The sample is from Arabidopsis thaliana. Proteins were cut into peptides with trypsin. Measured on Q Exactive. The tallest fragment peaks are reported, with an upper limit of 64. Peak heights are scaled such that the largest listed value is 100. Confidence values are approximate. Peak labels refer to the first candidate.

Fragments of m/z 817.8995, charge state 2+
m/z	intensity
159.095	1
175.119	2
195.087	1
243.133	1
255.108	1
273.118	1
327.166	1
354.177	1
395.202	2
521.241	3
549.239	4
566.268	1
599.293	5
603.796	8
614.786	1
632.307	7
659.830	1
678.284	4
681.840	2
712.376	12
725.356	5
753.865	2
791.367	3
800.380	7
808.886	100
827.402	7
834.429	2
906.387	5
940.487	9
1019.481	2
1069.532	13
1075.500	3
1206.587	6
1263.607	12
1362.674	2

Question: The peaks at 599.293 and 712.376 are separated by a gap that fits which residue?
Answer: Observed 113.083, residue mass 113.084, matched to leucine or isoleucine (L/I).

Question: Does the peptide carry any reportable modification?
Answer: None to report.

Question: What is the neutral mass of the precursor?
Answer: Neutral mass: 1633.784 Da; formula: (m/z − 1.00728) × 2.

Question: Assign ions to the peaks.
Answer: 175.119 is y1 +R; 395.202 is y3 +GY; 599.293 is y5 +GF; 712.376 is y6 +L; 827.402 is y7 +D; 940.487 is y8 +L; 1069.532 is y9 +E; 1206.587 is y10 +H; 603.796 is y10^2; 1263.607 is y11 +G; 632.307 is y11^2; 1362.674 is y12 +V; 681.840 is y12^2; 725.356 is y13^2 +S; 753.865 is y14^2 +G; 273.118 is b3 +QGS; 566.268 is b6 +VGH; 255.108 is b3-18; 354.177 is b4-18; 549.239 is b6-17; 678.284 is b7-17; 791.367 is b8-17; 906.387 is b9-17; 1019.481 is b10-17; 808.886 is p-18^2; 195.087 is internal GH; 243.133 is internal EL

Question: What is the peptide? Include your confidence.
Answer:
- QGSVGHELDLGFGYR, 0.99